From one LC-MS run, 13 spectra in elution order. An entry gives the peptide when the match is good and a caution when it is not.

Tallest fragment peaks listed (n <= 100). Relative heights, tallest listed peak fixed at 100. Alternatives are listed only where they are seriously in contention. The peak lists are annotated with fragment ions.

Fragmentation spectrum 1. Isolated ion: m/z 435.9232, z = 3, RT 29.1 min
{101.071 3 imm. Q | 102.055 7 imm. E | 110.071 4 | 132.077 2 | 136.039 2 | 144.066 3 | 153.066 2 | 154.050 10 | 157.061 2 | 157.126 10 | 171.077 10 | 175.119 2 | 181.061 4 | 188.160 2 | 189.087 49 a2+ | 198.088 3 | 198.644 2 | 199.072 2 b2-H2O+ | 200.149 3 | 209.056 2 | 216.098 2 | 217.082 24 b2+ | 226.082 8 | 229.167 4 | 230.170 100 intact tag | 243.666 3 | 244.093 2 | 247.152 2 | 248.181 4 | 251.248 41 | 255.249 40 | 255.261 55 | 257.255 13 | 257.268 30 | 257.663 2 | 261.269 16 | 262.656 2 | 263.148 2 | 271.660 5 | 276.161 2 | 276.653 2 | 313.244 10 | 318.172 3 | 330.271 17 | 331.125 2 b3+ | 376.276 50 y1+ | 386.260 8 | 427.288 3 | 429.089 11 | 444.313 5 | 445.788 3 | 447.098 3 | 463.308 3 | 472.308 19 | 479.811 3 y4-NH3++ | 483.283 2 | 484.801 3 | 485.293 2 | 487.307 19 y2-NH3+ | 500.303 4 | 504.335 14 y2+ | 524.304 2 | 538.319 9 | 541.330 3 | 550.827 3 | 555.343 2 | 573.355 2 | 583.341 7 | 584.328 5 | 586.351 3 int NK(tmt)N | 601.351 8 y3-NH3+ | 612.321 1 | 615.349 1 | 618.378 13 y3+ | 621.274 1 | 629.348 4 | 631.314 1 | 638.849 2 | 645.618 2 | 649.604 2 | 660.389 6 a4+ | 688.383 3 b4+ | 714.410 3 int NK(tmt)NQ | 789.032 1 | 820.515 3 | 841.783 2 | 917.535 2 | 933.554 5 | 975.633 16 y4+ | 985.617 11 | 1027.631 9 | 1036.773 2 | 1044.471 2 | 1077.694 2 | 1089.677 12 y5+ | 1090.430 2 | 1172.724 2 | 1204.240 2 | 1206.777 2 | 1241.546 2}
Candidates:
- SENK(tmt)NQK(tmt)	secure, 98%
Modifications: a TMT 6/10/11-plex tag on K4 and a TMT 6/10/11-plex tag on K7; Elemental formula: C49[13C]8H98N14[15N]2O18; Share of listed intensity explained: 41%; Bond coverage: 5 of 6; Neutral mass: 1304.748 Da

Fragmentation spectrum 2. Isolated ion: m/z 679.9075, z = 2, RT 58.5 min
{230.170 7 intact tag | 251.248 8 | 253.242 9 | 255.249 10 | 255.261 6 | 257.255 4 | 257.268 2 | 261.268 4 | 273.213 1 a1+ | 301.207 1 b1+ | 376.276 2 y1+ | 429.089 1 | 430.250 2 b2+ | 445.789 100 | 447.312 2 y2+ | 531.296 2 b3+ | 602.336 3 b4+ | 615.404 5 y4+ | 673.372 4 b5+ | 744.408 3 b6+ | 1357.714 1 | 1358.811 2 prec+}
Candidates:
- (tmt)-AETAAAPAAK(tmt)	probable, 90%
Modifications: a TMT 6/10/11-plex tag on the N-terminus and a TMT 6/10/11-plex tag on K10; Elemental formula: C54[13C]8H105N13[15N]2O18; Share of listed intensity explained: 19%; Bond coverage: 8 of 9; Neutral mass: 1357.800 Da

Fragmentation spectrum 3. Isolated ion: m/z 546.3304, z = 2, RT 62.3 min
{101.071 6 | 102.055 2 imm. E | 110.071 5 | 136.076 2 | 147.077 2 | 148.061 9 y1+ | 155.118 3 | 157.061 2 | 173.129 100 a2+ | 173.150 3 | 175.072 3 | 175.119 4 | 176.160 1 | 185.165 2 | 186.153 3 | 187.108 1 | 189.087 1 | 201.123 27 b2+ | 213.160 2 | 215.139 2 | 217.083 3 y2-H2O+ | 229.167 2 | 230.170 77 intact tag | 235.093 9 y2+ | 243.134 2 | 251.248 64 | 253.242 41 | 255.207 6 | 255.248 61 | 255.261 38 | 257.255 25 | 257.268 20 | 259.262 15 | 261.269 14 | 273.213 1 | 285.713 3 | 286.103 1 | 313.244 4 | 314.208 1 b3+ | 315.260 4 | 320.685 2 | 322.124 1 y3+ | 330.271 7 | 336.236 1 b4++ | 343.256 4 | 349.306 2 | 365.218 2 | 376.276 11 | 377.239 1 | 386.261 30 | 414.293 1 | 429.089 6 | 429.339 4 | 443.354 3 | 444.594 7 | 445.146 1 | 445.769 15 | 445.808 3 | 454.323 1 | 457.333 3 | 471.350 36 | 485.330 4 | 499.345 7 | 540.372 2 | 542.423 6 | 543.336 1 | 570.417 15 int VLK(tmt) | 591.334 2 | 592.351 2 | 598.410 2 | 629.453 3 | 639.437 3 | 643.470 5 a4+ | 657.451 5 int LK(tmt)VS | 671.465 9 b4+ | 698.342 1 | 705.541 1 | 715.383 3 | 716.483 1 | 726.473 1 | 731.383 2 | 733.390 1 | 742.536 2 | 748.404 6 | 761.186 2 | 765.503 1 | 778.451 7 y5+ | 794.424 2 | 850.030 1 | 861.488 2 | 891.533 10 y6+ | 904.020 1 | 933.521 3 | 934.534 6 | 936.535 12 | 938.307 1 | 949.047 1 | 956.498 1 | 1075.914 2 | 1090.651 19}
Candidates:
- TVLK(tmt)VSSE	uncertain, 60%
Neutral mass: 1090.646 Da

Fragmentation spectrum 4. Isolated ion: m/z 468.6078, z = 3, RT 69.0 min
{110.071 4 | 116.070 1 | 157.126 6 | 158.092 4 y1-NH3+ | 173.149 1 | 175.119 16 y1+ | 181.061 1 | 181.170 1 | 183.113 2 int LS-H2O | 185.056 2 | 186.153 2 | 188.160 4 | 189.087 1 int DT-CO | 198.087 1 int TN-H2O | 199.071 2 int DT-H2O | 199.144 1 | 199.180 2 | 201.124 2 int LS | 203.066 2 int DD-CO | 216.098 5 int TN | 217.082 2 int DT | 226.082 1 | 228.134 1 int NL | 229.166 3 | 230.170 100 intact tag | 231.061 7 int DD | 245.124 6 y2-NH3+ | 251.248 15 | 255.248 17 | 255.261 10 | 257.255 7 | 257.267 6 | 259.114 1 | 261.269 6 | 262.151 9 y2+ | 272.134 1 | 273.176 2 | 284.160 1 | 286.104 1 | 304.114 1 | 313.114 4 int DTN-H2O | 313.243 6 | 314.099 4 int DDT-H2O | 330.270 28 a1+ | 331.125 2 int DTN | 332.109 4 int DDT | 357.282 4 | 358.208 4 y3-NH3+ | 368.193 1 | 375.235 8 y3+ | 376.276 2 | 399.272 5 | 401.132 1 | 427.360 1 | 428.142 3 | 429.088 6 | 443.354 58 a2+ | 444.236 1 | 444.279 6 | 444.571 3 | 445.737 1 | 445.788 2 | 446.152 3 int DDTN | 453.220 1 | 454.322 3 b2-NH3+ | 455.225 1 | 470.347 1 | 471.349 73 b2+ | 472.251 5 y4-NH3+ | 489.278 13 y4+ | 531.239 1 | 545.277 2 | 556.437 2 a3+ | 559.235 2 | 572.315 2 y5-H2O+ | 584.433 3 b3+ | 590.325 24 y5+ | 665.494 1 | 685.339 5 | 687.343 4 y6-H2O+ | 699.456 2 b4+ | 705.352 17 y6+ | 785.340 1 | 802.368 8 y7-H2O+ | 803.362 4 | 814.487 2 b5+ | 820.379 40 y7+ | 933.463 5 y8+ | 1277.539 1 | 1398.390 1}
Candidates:
- K(tmt)LIDDTNLSR	probable, 95%
Modifications: a TMT 6/10/11-plex tag on K1; Elemental formula: C57[13C]4H107N16[15N]O20; Share of listed intensity explained: 74%; Bond coverage: 8 of 9; Neutral mass: 1402.802 Da

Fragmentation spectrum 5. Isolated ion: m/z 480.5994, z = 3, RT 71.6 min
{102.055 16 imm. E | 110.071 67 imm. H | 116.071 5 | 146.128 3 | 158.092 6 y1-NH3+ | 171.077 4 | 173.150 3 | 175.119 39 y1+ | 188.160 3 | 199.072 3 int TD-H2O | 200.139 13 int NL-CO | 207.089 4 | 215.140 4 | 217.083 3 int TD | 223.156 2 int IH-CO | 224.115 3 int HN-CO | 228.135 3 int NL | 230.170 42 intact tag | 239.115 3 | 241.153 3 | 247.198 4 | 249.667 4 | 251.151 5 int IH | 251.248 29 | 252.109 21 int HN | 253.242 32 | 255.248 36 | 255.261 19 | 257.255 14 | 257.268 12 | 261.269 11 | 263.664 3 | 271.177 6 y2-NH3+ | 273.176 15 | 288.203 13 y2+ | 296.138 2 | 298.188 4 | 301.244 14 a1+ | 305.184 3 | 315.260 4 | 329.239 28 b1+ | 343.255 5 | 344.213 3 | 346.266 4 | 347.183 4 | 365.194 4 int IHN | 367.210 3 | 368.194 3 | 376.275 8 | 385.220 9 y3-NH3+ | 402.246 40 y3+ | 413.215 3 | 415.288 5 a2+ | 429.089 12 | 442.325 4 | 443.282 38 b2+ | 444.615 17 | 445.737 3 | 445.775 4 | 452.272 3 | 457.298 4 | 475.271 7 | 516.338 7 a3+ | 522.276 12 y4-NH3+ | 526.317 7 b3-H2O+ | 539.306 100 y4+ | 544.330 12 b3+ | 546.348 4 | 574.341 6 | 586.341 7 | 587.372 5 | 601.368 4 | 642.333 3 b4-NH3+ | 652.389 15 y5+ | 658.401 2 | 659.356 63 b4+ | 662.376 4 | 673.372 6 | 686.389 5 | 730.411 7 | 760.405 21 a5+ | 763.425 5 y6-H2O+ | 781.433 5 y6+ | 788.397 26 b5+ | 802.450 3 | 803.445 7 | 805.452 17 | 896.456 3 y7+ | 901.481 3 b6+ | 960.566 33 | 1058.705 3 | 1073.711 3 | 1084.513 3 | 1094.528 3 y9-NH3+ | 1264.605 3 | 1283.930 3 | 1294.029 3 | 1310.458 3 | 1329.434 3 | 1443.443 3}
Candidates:
- (tmt)-VNTDEIHNLR	secure, 99%
Modifications: a TMT 6/10/11-plex tag on the N-terminus; Elemental formula: C58[13C]4H103N18[15N]O20; Share of listed intensity explained: 60%; Bond coverage: 9 of 9; Neutral mass: 1438.776 Da

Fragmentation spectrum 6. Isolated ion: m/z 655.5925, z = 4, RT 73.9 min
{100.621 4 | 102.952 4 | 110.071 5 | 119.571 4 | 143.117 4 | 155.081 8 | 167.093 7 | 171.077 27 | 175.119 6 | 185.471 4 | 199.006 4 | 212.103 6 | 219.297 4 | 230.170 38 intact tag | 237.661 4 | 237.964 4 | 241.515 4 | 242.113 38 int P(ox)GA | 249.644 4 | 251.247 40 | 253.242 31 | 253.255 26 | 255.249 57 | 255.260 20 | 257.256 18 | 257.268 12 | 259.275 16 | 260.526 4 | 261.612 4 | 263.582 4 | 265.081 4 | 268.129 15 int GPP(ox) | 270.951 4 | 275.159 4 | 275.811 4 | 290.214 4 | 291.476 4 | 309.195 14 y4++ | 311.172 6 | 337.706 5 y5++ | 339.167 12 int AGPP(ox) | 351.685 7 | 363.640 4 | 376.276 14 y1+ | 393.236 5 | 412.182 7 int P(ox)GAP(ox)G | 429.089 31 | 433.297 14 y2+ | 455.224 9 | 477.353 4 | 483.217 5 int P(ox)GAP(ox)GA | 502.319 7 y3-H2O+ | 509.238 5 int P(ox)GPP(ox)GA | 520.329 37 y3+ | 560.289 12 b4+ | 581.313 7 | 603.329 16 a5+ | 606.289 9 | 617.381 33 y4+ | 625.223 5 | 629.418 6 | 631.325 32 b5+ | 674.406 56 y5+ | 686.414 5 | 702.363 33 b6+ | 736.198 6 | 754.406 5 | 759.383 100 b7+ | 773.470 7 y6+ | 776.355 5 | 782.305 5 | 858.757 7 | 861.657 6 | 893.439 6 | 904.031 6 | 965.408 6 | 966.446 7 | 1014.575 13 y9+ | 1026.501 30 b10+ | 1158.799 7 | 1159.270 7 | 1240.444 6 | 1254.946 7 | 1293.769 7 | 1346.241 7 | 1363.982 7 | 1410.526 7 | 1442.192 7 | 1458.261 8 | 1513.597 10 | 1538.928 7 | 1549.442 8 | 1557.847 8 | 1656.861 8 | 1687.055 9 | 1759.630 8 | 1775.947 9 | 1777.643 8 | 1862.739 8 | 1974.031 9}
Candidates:
- (tmt)-GESGAAGPP(ox)GPP(ox)GAP(ox)GAP(ox)GAVGPSGK(tmt)	outside chance, 30%
Neutral mass: 2618.341 Da

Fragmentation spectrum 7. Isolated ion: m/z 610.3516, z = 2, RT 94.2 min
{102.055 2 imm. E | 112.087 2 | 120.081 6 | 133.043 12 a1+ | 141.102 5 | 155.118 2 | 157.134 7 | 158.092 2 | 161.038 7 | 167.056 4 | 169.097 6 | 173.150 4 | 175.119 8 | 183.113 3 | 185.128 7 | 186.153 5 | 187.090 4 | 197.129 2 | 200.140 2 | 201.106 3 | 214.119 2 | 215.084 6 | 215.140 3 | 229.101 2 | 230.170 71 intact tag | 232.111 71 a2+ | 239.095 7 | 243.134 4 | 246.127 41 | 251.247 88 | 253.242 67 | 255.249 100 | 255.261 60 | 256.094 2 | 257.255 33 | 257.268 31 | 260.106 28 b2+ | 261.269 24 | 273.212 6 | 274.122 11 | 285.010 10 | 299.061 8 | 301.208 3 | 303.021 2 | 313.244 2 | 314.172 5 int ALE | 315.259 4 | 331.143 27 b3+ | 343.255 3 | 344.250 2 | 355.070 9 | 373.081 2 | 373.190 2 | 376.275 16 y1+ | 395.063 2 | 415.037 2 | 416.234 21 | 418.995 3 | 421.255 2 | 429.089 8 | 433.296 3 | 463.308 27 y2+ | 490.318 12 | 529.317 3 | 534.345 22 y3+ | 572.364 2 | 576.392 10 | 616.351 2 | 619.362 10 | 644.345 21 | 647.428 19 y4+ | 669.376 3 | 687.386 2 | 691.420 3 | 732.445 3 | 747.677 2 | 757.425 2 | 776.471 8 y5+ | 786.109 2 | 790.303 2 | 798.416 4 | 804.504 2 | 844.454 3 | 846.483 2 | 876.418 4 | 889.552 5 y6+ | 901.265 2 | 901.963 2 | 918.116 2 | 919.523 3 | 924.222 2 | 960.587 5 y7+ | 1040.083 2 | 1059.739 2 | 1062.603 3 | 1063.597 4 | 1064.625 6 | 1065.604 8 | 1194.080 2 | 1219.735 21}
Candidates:
- C(cam)VALELASK(tmt)	secure, 99%
Modifications: carbamidomethylation on C1 and a TMT 6/10/11-plex tag on K9; Elemental formula: C50[13C]4H95N12[15N]O16S; Share of listed intensity explained: 28%; Bond coverage: 7 of 8; Neutral mass: 1218.689 Da

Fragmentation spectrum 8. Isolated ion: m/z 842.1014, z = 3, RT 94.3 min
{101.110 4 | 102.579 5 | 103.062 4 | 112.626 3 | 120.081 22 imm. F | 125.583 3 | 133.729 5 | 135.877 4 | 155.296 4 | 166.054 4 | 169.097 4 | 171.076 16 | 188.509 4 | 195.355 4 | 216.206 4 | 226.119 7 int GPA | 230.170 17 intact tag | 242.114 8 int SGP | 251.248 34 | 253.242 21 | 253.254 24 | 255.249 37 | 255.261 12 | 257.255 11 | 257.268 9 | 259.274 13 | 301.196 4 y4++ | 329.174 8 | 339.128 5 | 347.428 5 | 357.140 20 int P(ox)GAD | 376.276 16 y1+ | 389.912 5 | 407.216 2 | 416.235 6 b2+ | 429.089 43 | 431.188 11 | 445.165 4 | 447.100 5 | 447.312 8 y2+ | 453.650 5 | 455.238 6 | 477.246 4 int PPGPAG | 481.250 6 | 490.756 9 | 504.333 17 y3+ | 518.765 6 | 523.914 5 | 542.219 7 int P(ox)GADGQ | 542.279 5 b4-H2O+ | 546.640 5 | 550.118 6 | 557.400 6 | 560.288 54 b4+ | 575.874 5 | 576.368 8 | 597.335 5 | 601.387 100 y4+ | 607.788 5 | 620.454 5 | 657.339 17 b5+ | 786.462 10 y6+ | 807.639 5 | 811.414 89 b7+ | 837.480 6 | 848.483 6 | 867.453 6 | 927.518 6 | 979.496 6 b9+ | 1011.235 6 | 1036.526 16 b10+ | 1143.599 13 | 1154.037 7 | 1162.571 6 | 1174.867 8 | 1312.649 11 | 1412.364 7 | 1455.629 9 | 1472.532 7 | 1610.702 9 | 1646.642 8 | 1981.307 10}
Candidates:
- (tmt)-GESGPPGPAGFAGAP(ox)GADGQPGAK(tmt)	outside chance, 35%
Neutral mass: 2523.282 Da

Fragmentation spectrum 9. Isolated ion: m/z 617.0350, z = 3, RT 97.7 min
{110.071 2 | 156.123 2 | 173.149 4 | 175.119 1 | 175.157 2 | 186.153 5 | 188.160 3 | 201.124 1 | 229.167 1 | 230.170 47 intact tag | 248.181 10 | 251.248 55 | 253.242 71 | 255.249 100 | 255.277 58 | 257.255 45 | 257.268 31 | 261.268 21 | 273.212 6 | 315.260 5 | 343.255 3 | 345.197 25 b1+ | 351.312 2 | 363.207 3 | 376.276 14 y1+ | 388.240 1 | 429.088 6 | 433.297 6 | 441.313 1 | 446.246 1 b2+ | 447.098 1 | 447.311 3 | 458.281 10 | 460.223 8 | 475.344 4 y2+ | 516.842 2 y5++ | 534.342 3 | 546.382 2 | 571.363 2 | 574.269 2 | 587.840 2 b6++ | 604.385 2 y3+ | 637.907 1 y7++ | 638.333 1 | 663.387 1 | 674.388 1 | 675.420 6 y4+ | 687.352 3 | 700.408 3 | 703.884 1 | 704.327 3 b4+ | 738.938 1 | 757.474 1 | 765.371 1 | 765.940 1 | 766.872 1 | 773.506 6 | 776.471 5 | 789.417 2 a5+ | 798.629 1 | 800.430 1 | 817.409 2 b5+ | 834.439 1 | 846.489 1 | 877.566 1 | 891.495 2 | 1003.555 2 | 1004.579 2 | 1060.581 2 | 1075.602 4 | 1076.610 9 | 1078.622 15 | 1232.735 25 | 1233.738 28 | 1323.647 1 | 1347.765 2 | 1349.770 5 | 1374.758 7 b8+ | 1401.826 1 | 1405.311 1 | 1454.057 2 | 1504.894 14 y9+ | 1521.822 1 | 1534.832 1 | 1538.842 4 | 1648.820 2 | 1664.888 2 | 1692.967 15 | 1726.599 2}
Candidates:
- (tmt)-N(deam)TEELK(tmt)AEVK(tmt)	probable, 90%
Modifications: a TMT 6/10/11-plex tag on the N-terminus, deamidation on N1, a TMT 6/10/11-plex tag on K6 and a TMT 6/10/11-plex tag on K10; Elemental formula: C73[13C]12H144N15[15N]3O26; Share of listed intensity explained: 17%; Bond coverage: 9 of 9; Neutral mass: 1848.083 Da

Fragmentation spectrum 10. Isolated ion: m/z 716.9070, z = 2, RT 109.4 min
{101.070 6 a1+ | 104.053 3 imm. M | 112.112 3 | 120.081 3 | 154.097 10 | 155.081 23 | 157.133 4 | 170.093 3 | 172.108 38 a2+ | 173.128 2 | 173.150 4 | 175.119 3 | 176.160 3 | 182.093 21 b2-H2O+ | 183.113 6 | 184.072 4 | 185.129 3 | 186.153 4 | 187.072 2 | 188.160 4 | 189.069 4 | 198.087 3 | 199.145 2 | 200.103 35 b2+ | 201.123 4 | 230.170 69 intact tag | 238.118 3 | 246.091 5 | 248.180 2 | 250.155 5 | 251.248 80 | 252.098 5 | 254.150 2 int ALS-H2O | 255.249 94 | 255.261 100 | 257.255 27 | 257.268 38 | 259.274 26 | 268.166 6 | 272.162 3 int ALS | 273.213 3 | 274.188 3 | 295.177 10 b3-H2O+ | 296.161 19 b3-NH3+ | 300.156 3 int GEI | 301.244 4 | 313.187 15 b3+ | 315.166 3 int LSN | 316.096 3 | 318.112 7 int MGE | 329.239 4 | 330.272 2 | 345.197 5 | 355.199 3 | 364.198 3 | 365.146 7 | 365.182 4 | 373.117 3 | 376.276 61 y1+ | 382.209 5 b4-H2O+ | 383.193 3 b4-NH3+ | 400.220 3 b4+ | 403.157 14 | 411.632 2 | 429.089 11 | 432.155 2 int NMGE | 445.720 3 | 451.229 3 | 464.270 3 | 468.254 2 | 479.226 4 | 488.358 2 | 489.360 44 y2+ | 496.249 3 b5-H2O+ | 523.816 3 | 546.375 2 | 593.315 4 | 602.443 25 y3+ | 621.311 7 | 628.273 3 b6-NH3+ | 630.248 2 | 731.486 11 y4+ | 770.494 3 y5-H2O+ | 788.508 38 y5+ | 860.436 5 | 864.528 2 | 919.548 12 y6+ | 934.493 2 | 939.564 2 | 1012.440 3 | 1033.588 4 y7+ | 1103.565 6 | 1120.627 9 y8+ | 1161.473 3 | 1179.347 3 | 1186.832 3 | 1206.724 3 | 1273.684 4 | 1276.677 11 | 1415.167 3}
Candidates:
- QALSNMGEILK(tmt)	secure, 99%
Modifications: a TMT 6/10/11-plex tag on K11; Elemental formula: C59[13C]4H110N15[15N]O19S; Share of listed intensity explained: 42%; Bond coverage: 9 of 10; Neutral mass: 1431.799 Da

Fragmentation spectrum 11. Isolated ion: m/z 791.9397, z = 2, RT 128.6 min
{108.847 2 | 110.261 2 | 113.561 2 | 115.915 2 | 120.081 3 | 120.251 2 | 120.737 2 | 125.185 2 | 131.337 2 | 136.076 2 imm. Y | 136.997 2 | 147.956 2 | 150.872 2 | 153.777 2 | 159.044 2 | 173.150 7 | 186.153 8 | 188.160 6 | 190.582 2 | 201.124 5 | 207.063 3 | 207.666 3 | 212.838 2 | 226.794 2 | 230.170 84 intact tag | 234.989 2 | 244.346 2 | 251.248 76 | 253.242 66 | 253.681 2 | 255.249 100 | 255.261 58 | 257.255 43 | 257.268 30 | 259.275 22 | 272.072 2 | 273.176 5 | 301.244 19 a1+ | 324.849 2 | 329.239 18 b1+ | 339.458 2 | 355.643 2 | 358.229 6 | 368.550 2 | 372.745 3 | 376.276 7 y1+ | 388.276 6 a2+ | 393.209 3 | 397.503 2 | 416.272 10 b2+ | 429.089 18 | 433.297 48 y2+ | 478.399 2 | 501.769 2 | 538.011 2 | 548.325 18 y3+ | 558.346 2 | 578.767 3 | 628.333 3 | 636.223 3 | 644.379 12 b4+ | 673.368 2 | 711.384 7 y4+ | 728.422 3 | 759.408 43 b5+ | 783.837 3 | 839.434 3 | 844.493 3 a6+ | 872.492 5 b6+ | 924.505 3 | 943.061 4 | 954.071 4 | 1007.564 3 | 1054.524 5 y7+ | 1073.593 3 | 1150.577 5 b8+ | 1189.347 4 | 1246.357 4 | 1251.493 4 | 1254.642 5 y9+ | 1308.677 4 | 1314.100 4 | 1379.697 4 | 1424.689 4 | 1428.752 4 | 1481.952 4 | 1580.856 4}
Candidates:
- (tmt)-VSLDDLYN(deam)GK(tmt)	secure, 99%
Modifications: a TMT 6/10/11-plex tag on the N-terminus, deamidation on N8 and a TMT 6/10/11-plex tag on K10; Elemental formula: C65[13C]8H117N13[15N]2O23; Share of listed intensity explained: 33%; Bond coverage: 9 of 9; Neutral mass: 1581.865 Da

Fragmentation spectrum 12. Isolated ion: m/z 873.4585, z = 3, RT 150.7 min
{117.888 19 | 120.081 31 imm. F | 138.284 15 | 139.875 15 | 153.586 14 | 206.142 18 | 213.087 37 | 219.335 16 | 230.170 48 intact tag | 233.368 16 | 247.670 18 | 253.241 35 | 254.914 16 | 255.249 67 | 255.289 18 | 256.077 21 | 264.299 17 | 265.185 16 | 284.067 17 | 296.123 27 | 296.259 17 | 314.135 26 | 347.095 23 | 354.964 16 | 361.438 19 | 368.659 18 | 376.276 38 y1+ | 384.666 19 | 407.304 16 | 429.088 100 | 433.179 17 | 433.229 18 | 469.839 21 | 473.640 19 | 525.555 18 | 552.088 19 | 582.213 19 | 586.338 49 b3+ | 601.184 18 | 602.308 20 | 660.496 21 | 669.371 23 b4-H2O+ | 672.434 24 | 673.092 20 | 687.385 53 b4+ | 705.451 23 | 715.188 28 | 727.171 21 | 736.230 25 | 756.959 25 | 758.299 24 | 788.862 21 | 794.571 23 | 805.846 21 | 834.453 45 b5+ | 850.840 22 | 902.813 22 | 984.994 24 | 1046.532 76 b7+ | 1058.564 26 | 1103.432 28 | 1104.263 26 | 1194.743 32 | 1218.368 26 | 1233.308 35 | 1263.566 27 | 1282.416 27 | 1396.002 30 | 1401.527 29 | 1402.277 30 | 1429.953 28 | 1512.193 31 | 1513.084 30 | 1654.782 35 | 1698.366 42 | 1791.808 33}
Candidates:
- (tmt)-LQDTFPDVPSEIQEEN(deam)GIK(tmt)	uncertain, 50%
Neutral mass: 2617.354 Da

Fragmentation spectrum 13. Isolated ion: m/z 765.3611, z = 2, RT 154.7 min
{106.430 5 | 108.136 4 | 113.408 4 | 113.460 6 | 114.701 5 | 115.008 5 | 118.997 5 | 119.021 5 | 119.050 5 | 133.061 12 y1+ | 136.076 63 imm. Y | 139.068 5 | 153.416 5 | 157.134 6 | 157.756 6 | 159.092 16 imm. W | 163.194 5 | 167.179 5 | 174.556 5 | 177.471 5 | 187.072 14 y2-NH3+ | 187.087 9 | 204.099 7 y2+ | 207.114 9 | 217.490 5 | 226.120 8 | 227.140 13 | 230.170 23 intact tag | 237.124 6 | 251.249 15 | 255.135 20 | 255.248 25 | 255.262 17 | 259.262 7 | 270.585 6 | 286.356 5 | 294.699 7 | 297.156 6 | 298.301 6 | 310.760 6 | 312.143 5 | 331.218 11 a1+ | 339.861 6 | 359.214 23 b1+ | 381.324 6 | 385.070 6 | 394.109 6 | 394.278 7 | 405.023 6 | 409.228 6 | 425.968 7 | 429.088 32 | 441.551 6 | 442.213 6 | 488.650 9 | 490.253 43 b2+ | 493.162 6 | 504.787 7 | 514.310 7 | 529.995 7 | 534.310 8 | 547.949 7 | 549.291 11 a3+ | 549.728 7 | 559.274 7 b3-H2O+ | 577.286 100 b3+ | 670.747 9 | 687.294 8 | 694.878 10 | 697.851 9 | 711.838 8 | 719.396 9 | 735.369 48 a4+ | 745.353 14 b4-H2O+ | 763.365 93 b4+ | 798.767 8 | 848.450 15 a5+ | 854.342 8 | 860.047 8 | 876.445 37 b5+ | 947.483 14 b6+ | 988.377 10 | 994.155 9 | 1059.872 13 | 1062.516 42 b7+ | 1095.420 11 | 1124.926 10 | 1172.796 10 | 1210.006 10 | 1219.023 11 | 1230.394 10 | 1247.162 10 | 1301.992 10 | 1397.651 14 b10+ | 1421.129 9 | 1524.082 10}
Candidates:
- (tmt)-EMSWIADTYAN	secure, 99%
Modifications: a TMT 6/10/11-plex tag on the N-terminus; Elemental formula: C65[13C]4H101N14[15N]O22S; Share of listed intensity explained: 49%; Bond coverage: 9 of 10; Neutral mass: 1528.708 Da

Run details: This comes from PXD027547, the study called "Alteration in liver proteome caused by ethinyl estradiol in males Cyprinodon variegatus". The origin of the sample is Cyprinodon variegatus. Conditions of this sample: run type: fraction series; material: liver; sex: male; TMT mix: 5 ethinyl estradiol 100 ng/L pools and 5 solvent control (DMSO) pools; time: 7 days exposure. Peptides were generated by digestion with trypsin. Measured on LTQ Orbitrap Elite.